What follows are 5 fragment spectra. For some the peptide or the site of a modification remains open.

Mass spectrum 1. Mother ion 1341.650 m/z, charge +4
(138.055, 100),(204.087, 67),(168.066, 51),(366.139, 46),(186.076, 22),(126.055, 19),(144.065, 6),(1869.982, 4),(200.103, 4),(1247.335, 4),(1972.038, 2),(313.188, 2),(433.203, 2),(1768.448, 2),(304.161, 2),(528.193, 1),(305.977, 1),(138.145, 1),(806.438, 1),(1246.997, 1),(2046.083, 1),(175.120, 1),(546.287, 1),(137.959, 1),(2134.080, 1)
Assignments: 175.120 = y1 | 304.161 = y2 | 433.203 = y3 | 546.287 = y4 | 806.438 = y6 | 200.103 = b2 | 313.188 = b3 | 138.055 = oxonium HexNAc fragment | 144.065 = oxonium HexNAc fragment | 168.066 = oxonium HexNAc-2H2O | 186.076 = oxonium HexNAc-H2O | 204.087 = oxonium HexNAc | 366.139 = oxonium HexHexNAc | 528.193 = oxonium Hex2HexNAc | 1246.997 = Y1 3+ | 1768.448 = Y0 2+ | 1247.335 = Y1 3+ isotope
Peptide: AQIINDAFNLASAHKVPVTLALN(HexNAc5Hex5)NTLFLIEER isolated at M+2
Probability correct: 90%
Alternative assignments: -
Theoretical neutral mass: 5360.5808 Da

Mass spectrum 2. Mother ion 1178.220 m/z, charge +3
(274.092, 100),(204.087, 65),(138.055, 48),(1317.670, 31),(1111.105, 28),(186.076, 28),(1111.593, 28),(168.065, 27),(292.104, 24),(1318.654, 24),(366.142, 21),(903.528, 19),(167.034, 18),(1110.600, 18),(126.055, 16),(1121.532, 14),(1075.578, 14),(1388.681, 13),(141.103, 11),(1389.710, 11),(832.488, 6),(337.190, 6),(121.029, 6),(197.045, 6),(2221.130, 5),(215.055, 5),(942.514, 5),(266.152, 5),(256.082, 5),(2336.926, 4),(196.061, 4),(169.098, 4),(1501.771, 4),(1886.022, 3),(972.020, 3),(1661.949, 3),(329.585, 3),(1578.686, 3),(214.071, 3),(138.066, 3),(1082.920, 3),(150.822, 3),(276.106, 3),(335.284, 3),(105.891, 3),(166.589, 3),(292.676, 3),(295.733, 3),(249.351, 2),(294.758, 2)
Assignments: none made
Peptide: unidentified

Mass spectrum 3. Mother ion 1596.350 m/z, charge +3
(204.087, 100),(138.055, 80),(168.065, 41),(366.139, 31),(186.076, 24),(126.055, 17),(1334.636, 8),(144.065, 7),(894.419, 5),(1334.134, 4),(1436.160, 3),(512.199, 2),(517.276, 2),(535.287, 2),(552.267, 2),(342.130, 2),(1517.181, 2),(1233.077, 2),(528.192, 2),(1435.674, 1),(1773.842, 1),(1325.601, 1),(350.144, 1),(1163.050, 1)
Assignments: none made
Peptide: none found

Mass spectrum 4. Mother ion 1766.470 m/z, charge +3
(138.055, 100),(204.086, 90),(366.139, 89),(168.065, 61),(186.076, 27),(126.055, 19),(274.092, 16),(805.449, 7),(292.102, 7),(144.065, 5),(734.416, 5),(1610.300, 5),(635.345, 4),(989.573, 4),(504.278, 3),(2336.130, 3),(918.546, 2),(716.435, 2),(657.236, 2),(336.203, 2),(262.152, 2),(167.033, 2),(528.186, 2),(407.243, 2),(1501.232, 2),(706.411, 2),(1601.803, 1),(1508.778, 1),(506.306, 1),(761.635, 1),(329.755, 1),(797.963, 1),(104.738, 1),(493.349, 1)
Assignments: 262.152 = y2 | 504.278 = y4 | 716.435 = y6 | 336.203 = b3 | 407.243 = b4 | 506.306 = b5 | 635.345 = b6 | 734.416 = b7 | 805.449 = b8 | 918.546 = b9 | 989.573 = b10 | 138.055 = oxonium HexNAc fragment | 144.065 = oxonium HexNAc fragment | 168.065 = oxonium HexNAc-2H2O | 186.076 = oxonium HexNAc-H2O | 204.086 = oxonium HexNAc | 274.092 = oxonium NeuAc-H2O | 292.102 = oxonium NeuAc | 366.139 = oxonium HexHexNAc | 528.186 = oxonium Hex2HexNAc | 657.236 = oxonium HexHexNAcNeuAc | 1508.778 = Y0 2+ | 1610.300 = Y1 2+
Peptide: VVHAVEVALATFNAESN(HexNAc5Hex6NeuAc1)GSYLQLVEISR isolated at M+2
Probability correct: 90%
Alternative assignments: -
Theoretical neutral mass: 5294.3758 Da

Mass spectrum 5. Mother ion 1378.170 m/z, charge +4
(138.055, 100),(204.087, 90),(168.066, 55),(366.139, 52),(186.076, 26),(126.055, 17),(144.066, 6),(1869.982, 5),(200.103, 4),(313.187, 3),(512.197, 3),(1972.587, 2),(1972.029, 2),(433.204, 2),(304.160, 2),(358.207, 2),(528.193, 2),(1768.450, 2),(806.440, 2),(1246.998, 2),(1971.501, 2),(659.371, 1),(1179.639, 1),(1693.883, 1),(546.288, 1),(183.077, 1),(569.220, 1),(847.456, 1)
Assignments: 304.160 = y2 | 433.204 = y3 | 546.288 = y4 | 659.371 = y5 | 806.440 = y6 | 200.103 = b2 | 313.187 = b3 | 847.456 = b16 2+ | 183.077 = b2-NH3 | 138.055 = oxonium HexNAc fragment | 144.066 = oxonium HexNAc fragment | 168.066 = oxonium HexNAc-2H2O | 186.076 = oxonium HexNAc-H2O | 204.087 = oxonium HexNAc | 366.139 = oxonium HexHexNAc | 512.197 = oxonium HexHexNAcFuc | 528.193 = oxonium Hex2HexNAc | 1246.998 = Y1 3+ | 1768.450 = Y0 2+
Peptide: AQIINDAFNLASAHKVPVTLALN(HexNAc5Hex5Fuc1)NTLFLIEER isolated at M+2
Probability correct: 90%
Alternative assignments: -
Theoretical neutral mass: 5506.6387 Da

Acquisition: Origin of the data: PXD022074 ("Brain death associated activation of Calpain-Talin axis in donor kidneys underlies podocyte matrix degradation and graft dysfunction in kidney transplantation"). This sample is of Homo sapiens origin. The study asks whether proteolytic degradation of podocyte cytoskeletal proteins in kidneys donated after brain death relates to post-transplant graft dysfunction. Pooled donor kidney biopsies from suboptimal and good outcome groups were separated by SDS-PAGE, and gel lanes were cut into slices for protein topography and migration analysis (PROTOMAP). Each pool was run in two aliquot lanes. Proteins were digested with trypsin. Acquired on Q Exactive HF.